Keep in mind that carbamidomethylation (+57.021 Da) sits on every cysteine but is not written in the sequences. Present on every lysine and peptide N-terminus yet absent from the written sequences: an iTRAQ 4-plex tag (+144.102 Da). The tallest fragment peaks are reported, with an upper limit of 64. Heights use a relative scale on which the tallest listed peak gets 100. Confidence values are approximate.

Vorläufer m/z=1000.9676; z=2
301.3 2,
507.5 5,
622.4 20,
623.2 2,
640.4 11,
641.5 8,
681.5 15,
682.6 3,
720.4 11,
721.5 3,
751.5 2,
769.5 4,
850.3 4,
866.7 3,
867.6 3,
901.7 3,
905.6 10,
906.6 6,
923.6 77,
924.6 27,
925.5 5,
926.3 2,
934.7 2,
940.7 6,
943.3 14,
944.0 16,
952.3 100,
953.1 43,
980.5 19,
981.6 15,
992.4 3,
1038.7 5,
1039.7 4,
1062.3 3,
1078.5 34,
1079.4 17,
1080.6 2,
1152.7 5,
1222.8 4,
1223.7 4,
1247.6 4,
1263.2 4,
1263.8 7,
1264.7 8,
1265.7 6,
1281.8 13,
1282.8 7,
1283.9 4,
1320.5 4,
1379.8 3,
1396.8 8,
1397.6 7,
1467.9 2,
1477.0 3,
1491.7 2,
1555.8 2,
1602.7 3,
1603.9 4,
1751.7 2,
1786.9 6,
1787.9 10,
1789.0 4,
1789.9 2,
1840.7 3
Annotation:
- y4, 681.5
- y6, 866.7
- y7, 923.6
- y8, 1038.7
- y9, 1152.7
- y10, 1281.8
- y11, 1396.8
- b1, 301.3
- b4, 720.4
- b7, 1078.5
- b10, 1320.5
- y10-H2O, 1263.8
- y10-NH3, 1264.7
- y11-NH3, 1379.8
- b3-H3PO4, 507.5
- b4-H3PO4, 622.4
- b5-H3PO4, 751.5
- b7-H3PO4, 980.5
- b10-H3PO4, 1222.8
- precursor-H3PO4++, 952.3
- b4-H3PO4 iso1, 623.2
- y4 iso1, 682.6
- b4 iso1, 721.5
- y7 iso1, 924.6
- b7-H3PO4 iso1, 981.6
- y8 iso1, 1039.7
- b7 iso1, 1079.4
- y10-NH3 iso1, 1265.7
- y10 iso1, 1282.8
- y11 iso1, 1397.6
Top hit: RHS(ph)DENDGGQPHKR (confident)
Mods: phosphorylation on S3; Precursor error: -0.5 ppm; Intensity explained: 68%; Bonds covered: 8 of 13; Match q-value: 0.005; Protein match: Nuclear cap-binding protein subunit 1 (NCBP1, Q09161); Protein positions: 5-18

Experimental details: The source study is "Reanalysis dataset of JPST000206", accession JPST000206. Source species: Homo sapiens. Conditions of this sample: strain: HCT116; material: cells; extract: IMAC phosphopeptide enrichment; itraq mix: metastatic clone (116, 117) and non-metastatic parent clone (114, 115). Digest: trypsin. Tandem mass spectra were obtained on LTQ Orbitrap Velos. Fragment masses are of low resolution, good to about 0.5 m/z.